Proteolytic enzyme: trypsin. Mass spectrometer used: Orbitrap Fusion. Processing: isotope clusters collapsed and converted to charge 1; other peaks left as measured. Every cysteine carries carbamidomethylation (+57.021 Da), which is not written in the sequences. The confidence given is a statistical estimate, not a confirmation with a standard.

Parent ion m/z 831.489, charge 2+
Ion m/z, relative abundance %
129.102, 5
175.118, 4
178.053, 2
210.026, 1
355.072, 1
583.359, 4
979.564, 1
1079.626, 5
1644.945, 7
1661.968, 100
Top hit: RLLAEPEVAPIGLGAR
Reliability: 0.60
Could also be: none of these 0.40
What each peak is:
175.118,y(1)
1079.626,y(11)
583.359,b(5)
979.564,b(9)
1661.968,precursor